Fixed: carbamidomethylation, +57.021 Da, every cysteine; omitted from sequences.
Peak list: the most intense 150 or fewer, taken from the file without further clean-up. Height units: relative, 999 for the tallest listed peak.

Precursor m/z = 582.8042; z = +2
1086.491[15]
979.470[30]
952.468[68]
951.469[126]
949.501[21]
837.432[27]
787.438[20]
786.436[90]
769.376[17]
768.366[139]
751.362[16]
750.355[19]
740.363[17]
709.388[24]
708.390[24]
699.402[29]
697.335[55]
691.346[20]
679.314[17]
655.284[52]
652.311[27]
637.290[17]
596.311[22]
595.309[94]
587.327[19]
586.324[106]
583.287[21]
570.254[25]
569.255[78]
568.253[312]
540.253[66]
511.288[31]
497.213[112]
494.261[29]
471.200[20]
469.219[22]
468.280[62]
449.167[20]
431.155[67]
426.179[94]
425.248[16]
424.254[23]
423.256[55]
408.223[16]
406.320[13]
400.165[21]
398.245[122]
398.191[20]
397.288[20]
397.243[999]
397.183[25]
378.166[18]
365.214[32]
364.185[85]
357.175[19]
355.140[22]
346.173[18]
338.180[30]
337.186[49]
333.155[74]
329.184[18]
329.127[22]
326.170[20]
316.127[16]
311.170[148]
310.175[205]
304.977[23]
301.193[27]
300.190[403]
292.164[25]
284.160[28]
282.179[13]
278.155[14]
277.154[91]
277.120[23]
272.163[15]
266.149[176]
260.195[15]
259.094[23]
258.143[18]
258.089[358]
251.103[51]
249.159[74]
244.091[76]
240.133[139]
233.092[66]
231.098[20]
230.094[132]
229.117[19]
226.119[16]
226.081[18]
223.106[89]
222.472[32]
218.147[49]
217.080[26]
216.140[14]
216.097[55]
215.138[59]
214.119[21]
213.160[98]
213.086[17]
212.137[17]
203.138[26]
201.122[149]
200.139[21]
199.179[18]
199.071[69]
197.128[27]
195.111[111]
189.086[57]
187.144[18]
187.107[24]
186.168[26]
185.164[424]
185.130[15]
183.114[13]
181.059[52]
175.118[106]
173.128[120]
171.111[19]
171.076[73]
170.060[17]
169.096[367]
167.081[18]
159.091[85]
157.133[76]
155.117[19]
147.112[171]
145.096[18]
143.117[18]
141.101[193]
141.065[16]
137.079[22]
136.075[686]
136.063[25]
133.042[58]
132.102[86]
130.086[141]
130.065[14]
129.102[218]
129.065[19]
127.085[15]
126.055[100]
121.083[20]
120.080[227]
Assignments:
132.102 y1+ +L
203.138 y2+ +A
300.190 y3+ +P
397.243 y4+ +P
468.280 y5+ +A
201.122 b2+ +LS
697.335 b7+
768.366 b8+ +A
185.130 y2-H2O+
282.179 y3-H2O+
183.114 b2-H2O+
679.314 b7-H2O+
750.355 b8-H2O+
173.128 a2+
214.119 AAA internal
240.133 PAA internal
266.149 APP internal
311.170 PAAA internal
329.127 CPA internal
337.186 AAPP internal
355.140 PCP internal
400.165 CPAA internal
408.223 PAAAP internal
426.179 PCPA internal
497.213 PCPAA internal
568.253 PCPAAA internal
133.042 C(cam) immonium
301.193 y3+ 13C
398.245 y4+ 13C
569.255 PCPAAA internal 13C
570.254 PCPAAA internal 13C2
751.362 b8-H2O+ 13C
769.376 b8+ 13C
Likeliest peptide: LSPCPAAAPPAL, confident
Formula: C52H85N13O15S
Calculated mass: 1163.6009 Da
Precursor error: -6.0 ppm
Intensity explained: 34%
Bond coverage: 6 of 11
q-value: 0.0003
From protein: Transducin beta-like protein 3 (Tbl3, Q8C4J7)
Neutral mass: 1163.594 Da

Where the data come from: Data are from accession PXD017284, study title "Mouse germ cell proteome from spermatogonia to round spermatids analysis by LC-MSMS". Material from Mus musculus was analysed. Peptides were generated by digestion with trypsin. Acquired on Q Exactive HF with HCD.